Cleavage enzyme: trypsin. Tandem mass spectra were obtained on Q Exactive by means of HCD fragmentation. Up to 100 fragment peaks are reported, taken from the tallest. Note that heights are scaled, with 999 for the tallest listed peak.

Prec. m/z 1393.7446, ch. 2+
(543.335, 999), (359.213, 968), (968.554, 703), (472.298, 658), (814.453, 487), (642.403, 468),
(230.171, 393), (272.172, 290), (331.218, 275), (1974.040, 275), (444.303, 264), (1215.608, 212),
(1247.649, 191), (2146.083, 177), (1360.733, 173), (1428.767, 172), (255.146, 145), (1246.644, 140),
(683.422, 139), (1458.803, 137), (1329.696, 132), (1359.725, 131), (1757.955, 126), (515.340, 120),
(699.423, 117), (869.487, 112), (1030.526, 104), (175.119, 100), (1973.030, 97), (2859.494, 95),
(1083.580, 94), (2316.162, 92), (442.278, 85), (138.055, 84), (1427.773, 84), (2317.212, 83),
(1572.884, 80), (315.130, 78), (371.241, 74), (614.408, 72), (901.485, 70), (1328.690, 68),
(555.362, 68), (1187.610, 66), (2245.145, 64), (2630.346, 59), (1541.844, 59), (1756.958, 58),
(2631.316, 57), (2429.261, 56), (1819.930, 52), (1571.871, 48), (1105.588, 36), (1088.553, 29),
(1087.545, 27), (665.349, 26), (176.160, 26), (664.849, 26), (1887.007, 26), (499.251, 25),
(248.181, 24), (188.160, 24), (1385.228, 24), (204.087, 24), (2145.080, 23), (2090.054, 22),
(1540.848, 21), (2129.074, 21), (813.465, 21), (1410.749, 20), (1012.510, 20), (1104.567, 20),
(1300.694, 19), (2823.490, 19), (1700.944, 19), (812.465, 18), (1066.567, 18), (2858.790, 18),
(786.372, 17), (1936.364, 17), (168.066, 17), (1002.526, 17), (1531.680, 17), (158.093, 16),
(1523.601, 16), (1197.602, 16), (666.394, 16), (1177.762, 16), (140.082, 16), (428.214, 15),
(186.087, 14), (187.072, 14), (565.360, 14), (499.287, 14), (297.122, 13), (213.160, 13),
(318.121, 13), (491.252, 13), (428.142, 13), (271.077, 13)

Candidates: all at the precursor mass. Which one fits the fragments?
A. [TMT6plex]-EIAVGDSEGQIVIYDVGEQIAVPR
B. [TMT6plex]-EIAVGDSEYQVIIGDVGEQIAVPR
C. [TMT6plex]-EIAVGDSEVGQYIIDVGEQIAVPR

Selected: A, [TMT6plex]-EIAVGDSEGQIVIYDVGEQIAVPR.

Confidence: 0.99
Fragment assignments: {"158.093": "y1-NH3", "175.119": "y1", "186.087": "GQ internal", "187.072": "EG internal", "213.160": "IV internal", "230.171": "whole tag", "255.146": "y2-NH3", "272.172": "y2", "297.122": "EGQ-H2O internal", "315.130": "EGQ internal", "331.218": "a1", "359.213": "b1", "371.241": "y3", "428.214": "EGQI internal", "442.278": "y4", "444.303": "a2", "472.298": "b2", "491.252": "VIYD internal", "515.340": "a3", "543.335": "b3", "555.362": "y5", "614.408": "a4", "642.403": "b4", "666.394": "y6-NH3", "683.422": "y6", "699.423": "b5", "812.465": "y7", "814.453": "b6", "869.487": "y8", "901.485": "b7", "968.554": "y9", "1002.526": "a8", "1012.510": "b8-H2O", "1030.526": "b8", "1083.580": "y10", "1087.545": "b9", "1088.553": "b9 M+1", "1187.610": "a10", "1197.602": "b10-H2O", "1215.608": "b10", "1246.644": "y11", "1247.649": "y11 M+1", "1300.694": "a11", "1328.690": "b11", "1359.725": "y12", "1360.733": "y12 M+1", "1385.228": "precursor-NH3^2", "1427.773": "b12", "1458.803": "y13", "1540.848": "b13", "1571.871": "y14", "1572.884": "y14 M+1", "1756.958": "y16", "1973.030": "y18", "2145.080": "y20"}